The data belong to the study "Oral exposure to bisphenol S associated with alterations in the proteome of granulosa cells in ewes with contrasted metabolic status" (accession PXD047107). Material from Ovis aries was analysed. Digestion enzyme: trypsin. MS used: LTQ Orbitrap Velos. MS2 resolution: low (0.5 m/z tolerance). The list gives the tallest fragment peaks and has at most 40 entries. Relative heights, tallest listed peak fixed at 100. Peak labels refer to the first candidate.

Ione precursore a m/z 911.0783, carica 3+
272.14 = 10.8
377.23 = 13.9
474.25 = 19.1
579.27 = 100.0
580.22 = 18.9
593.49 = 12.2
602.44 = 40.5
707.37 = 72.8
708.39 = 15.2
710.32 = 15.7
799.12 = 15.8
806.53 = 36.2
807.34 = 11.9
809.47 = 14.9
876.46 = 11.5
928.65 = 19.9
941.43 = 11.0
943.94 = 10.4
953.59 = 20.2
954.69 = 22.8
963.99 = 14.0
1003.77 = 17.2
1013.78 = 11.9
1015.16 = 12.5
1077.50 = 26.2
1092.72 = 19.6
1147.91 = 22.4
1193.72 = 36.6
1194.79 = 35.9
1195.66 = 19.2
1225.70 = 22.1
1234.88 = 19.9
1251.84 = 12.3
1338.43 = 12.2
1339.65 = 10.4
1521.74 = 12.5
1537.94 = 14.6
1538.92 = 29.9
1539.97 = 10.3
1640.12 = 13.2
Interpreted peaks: 377.23 = y3-H2O, 579.27 = y5, 580.22 = y5 13C, 602.44 = y16+++, 707.37 = y6, 708.39 = y6 13C, 710.32 = b6-H2O, 799.12 = y21+++, 806.53 = y7, 807.34 = y7 13C, 809.47 = b7-H2O, 876.46 = b23+++ or y23-H2O+++, 928.65 = b8, 954.69 = b17-H2O++, 1077.50 = b19++, 1092.72 = y9, 1193.72 = y10, 1251.84 = b11, 1537.94 = y14, 1538.92 = b14, 1539.97 = b14 13C
Peptide candidates:
- SSYTC(cam)EVTHEGSTVTK(cam)TVKPSEC(cam)S | long shot
- SSYTC(cam)EVTHEGSTVTKTVK(cam)PSEC(cam)S | long shot
The fragments leave the site open.
Neutral mass: 2730.213 Da